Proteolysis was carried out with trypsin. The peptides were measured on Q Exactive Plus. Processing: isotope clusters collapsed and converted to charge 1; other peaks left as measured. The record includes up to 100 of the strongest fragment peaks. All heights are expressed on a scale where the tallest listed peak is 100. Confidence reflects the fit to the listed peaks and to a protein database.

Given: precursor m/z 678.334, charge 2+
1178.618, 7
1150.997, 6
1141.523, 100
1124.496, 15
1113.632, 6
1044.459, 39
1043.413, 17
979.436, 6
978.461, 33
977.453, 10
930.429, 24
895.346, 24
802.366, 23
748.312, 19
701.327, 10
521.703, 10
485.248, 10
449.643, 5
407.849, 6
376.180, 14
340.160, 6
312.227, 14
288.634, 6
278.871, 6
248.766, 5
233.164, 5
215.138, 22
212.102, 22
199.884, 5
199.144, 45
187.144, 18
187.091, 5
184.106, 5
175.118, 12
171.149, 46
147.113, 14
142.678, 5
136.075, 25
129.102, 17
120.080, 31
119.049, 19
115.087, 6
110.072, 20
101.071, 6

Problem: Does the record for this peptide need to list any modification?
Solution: None to report.

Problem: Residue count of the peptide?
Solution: Its length is 11 residues.

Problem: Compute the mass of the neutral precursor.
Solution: 1354.653 Da, i.e. (m/z − 1.00728) × 2.

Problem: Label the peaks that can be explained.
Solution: 175.118 is y1 | 485.248 is y3 | 701.327 is y5 | 802.366 is y6 | 930.429 is y7 | 1044.459 is y8 | 1141.523 is y9 | 215.138 is b2 | 1124.496 is y9-NH3 | 187.144 is a2 | 184.106 is internal PN-CO | 212.102 is internal PN | 340.160 is internal PNQ | 101.071 is immonium Q | 120.080 is immonium F | 136.075 is immonium Y

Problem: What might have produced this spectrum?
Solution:
1. LTPNQTTDYFR: 99%

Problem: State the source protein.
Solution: DUF3828 domain-containing protein (Fjoh_3898, A5FD12), residues 220 to 230.

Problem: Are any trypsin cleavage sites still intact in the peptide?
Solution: No site was missed.

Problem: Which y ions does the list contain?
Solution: y1, y3, y5, y6, y7, y8 and y9.

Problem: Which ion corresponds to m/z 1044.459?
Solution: You are looking at y8 at m/z 1044.459, which corresponds to the last 8 residues (NQTTDYFR), charge 1+.